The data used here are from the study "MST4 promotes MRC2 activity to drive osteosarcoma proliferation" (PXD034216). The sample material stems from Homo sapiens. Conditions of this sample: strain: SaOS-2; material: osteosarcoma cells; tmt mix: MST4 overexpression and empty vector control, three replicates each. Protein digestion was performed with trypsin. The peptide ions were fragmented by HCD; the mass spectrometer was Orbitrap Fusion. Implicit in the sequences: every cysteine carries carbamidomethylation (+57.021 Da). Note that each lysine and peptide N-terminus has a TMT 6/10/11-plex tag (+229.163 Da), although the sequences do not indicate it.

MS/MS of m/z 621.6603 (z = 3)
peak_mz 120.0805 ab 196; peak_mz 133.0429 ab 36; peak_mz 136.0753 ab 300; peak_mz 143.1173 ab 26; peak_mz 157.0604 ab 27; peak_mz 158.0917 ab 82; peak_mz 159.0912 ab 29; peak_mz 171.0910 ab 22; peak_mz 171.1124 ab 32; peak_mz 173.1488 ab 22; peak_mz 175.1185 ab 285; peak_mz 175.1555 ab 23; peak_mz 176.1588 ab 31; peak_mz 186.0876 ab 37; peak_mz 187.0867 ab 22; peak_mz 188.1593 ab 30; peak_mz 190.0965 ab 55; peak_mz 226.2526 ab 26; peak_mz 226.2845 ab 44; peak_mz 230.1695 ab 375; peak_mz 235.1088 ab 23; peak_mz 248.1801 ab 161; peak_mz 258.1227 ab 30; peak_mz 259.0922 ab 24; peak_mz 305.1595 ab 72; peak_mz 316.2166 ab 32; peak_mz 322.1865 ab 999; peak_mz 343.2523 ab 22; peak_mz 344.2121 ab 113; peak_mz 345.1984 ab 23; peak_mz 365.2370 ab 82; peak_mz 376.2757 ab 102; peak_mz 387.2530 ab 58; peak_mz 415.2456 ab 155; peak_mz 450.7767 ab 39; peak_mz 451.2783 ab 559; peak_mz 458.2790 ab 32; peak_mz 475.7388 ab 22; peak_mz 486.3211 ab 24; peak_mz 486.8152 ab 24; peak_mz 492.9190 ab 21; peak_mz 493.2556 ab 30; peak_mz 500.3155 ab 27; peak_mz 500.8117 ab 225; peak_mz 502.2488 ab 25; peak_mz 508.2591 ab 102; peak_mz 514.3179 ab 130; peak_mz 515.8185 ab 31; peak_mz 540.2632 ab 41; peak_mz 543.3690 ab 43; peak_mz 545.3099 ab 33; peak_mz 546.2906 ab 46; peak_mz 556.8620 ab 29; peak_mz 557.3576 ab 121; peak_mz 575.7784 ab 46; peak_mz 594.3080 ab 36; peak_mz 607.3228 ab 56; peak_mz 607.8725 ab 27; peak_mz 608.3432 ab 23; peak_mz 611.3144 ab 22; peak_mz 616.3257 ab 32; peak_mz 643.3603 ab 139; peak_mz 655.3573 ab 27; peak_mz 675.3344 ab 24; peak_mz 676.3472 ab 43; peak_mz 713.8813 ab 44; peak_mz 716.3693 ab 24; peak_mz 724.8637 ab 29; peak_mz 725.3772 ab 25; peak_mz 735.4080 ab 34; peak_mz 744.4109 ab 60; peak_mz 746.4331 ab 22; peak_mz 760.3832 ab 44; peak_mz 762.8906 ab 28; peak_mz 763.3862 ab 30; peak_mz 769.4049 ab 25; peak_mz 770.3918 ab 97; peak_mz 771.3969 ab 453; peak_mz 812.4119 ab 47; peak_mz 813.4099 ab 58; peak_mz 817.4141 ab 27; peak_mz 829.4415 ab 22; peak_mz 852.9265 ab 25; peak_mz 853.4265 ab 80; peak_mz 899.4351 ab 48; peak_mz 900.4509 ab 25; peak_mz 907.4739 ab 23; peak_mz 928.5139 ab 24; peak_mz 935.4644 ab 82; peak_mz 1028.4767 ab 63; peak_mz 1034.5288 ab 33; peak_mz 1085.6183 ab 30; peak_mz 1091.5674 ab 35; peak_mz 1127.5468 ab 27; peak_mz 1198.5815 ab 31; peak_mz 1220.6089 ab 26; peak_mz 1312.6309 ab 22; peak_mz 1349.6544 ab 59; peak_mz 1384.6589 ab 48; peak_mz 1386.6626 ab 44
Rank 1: EQREREQALGDFR, probability 99%
Modifications: only the fixed ones
Elemental formula: C75[13C]4H128N25[15N]O26
Mass error: -0.4 ppm
Intensity explained: 40%
Backbone bonds with an ion: 7 of 12
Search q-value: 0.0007
Protein: Probable ATP-dependent RNA helicase DDX4 (DDX4, Q9NQI0)
Position in protein: 575-587
Measured neutral mass: 1861.959 Da
Order taken from the database: E1-R3, E6-A8, L9-G10
Peak labels: imm(F) (120.0805), y1-NH3 (158.0917), y1 (175.1185), intact tag (230.1695), y2-NH3 (305.1595), y2 (322.1865), y9++ (546.2906), y5 (607.3228), b3 (643.3603), b10++ (713.8813), b11-NH3++ (762.8906), b11-NH3++ isotope (763.3862), b11++ (771.3969), b5 (928.5139), y8 (935.4644), y9 (1091.5674), y10 (1220.6089)